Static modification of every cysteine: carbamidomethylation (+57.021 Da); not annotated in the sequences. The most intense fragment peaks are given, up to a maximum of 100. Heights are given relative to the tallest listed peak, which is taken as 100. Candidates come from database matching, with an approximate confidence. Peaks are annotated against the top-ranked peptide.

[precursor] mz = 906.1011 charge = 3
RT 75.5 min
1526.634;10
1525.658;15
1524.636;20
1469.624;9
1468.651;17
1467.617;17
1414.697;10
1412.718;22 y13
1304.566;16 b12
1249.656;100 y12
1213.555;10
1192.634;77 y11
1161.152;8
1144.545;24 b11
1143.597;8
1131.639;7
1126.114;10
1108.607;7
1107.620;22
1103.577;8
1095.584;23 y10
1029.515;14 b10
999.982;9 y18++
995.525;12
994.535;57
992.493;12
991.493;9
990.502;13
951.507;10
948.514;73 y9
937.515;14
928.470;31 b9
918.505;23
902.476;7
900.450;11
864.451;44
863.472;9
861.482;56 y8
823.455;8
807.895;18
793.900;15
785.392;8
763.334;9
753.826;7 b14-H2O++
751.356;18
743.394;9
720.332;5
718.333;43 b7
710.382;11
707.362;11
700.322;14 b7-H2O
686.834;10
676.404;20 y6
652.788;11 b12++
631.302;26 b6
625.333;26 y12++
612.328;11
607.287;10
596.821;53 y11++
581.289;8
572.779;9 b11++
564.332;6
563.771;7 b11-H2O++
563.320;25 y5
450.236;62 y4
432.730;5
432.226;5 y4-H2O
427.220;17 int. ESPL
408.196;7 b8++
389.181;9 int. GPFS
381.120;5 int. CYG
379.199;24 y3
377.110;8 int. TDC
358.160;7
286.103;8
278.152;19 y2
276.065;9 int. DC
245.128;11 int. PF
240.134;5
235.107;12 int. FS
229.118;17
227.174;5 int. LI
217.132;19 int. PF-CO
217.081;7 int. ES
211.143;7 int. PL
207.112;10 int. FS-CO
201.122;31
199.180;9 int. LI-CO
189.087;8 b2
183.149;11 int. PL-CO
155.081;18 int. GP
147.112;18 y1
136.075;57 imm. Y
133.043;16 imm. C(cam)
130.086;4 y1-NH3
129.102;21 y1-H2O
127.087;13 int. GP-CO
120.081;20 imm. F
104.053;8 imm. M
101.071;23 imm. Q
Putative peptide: TSQKGESPLTDCYGPFSGQLIATMK, 0.99
Theoretical neutral mass: 2715.2884 Da | Precursor mass error: -2.6 ppm | Matched intensity: 65% | Bond coverage: 19 of 24 | Protein: Elongation factor-like GTPase 1 (EFL1, Q7Z2Z2) | Species: Homo sapiens | Measured neutral mass: 2715.281 Da

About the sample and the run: Organism: Homo sapiens. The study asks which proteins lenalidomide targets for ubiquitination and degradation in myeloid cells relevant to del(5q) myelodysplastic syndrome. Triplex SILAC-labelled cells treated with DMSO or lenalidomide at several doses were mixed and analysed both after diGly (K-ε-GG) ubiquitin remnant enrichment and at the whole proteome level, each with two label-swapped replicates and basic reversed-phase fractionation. Conditions of this sample: extract: whole proteome; method: triplex SILAC (light/medium/heavy), basic reversed-phase fractionation, Q Exactive; silac mix: light lenalidomide 1 uM, medium lenalidomide 10 uM, heavy DMSO; fraction: 18. Protein digestion was performed with trypsin. How were the ions fragmented? By HCD.